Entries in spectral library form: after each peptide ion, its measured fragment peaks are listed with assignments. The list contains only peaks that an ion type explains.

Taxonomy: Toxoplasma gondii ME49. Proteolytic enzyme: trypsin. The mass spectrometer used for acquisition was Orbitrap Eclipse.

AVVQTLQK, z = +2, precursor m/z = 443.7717
84.044 ... 5 [Imm-Q-NH3]
84.080 ... 9 [Imm-K-NH3]
86.096 ... 18 [Imm-L/I]
101.070 ... 8 [Imm-Q]
129.101 ... 15 [y1-H2O]
130.086 ... 5 [y1-NH3]
143.117 ... 100 [a2]
147.112 ... 9 [y1]
171.112 ... 45 [b2]
171.149 ... 7 [VV-CO internal]
199.144 ... 3 [VV internal]
215.140 ... 3 [TL internal]
242.149 ... 3 [LQ internal]
257.160 ... 9 [y2-H2O]
258.144 ... 16 [y2-NH3]
270.182 ... 3 [b3]
275.171 ... 15 [y2]
300.178 ... 3 [y5-H2O²⁺]
311.171 ... 7 [VQT-H2O internal]
325.187 ... 3 [QTL-H2O internal]
329.181 ... 11 [VQT internal]
343.198 ... 7 [QTL internal]
358.718 ... 3 [y6²⁺]
388.254 ... 11 [y3]
489.303 ... 29 [y4]
599.351 ... 12 [y5-H2O]
600.336 ... 22 [y5-NH3]
617.361 ... 28 [y5]
698.423 ... 5 [y6-H2O]
699.407 ... 5 [y6-NH3]
716.429 ... 68 [y6]
815.496 ... 4 [y7]
Confidence: 99%